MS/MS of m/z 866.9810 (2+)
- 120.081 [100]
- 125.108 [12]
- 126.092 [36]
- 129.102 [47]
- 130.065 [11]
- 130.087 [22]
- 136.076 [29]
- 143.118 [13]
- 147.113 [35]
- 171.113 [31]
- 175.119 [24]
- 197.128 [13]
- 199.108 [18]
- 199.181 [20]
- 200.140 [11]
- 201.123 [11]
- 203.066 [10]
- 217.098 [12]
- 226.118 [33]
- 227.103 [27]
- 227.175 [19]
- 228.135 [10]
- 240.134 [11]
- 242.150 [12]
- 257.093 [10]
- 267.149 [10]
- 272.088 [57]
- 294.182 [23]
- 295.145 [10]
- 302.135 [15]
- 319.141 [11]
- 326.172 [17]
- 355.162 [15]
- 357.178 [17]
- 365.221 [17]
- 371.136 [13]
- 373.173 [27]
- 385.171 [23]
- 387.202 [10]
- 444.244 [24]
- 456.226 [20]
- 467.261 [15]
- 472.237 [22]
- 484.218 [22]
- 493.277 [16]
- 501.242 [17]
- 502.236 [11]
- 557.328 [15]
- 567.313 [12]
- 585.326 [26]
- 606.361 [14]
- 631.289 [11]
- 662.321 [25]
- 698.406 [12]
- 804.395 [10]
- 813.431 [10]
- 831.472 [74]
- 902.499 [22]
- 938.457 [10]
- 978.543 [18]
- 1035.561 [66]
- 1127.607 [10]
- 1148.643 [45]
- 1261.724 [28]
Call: (ac)-KSDVLLGFPQLQAFK
Estimated confidence: 85%
Next best: none of these [15%]
Modified residues: acetylation on the N-terminus | Formula: C82H129N19O22 | Precursor error: -4.9 ppm | Intensity explained: 62% | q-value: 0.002 | Order not shown by the fragments: S2-D3, P9-Q10
Assigned peaks: imm F (120.081), y(1)-H2O (129.102), y(1)-NH3 (130.087), a(1) (143.118), y(1) (147.113), b(1) (171.113), int LL-CO (199.181), int SD (203.066), int PQ (226.118), int LL (227.175), b(2)-H2O (240.134), int QL (242.150), y(2) (294.182), int SDV (302.135), b(3)-H2O (355.162), y(3) (365.221), b(3) (373.173), a(4) (444.244), int PQLQ (467.261), b(4) (472.237), y(4) (493.277), a(5) (557.328), b(5)-H2O (567.313), b(5) (585.326), y(5) (606.361), b(6) (698.406), y(7) (831.472), b(8) (902.499), y(8) (978.543), y(9) (1035.561), b(10) (1127.607), y(10) (1148.643), y(11) (1261.724)

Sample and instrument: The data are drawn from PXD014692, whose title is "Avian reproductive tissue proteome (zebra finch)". Organism(s): Taeniopygia guttata. The study characterises the germline-restricted chromosome (GRC) of the zebra finch and tests whether GRC-linked gene paralogs are translated. Testes from seven males and ovaries from two females were analysed by gel-fractionated shotgun proteomics, searching for peptides specific to GRC-linked versus autosomal paralogs. Conditions of this sample: run type: fraction series; extract: RIPA buffer protein extract, SDS-PAGE in-gel tryptic digest. Proteolysis was carried out with trypsin. Fragmentation: HCD; instrument: Q Exactive.